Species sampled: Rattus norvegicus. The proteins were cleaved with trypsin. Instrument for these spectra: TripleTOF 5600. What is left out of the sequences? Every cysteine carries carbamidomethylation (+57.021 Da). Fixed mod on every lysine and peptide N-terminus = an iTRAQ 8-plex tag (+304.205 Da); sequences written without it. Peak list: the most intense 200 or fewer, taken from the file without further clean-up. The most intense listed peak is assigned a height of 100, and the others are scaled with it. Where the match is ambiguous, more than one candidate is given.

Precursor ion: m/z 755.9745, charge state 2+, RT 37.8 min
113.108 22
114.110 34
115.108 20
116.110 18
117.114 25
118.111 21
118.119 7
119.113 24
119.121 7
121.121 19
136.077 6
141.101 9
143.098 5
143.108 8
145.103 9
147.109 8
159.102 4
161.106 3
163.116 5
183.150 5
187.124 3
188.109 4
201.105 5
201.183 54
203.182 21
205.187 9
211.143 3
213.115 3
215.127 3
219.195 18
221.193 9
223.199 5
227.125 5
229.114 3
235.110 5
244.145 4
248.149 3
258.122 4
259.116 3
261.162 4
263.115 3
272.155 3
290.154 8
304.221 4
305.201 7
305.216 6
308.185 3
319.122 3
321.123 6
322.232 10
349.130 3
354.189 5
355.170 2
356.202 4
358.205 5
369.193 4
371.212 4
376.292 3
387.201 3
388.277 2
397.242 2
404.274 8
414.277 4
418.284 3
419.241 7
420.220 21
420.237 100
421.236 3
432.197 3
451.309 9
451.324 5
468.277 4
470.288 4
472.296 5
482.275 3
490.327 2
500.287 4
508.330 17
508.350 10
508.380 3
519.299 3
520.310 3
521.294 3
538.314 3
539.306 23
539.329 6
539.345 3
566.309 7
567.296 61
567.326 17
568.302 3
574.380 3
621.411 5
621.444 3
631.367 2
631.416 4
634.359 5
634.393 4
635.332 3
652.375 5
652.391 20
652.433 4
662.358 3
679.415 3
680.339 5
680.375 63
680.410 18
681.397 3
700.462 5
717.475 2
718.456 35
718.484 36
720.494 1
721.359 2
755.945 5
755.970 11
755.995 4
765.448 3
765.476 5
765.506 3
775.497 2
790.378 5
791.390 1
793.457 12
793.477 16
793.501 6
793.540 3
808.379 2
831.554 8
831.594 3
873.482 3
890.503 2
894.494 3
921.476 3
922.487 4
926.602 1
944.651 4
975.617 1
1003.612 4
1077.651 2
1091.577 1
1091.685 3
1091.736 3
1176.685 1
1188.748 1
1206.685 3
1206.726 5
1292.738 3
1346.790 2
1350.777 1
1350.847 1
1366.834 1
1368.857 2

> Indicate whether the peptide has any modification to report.
No.

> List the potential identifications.
DFLIPIGK, very high

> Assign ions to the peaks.
451.324  y1
508.330  y2
718.484  y4
831.554  y5
944.651  y6
420.237  b1
793.477  b4
1003.612  b6
490.327  y2-H2O
700.462  y4-H2O
539.306  a2
652.391  a3
975.617  a6
113.108  tag reporter
114.110  tag reporter
115.108  tag reporter
116.110  tag reporter
117.114  tag reporter
118.111  tag reporter
118.119  tag reporter
119.113  tag reporter
119.121  tag reporter
121.121  tag reporter
421.236  b1 isotope

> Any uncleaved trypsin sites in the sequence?
The peptide contains none.

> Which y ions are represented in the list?
y1, y2, y4, y5 and y6.

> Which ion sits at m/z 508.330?
Peak m/z 508.330 -> y2: the last 2 residues (GK), charge 1+.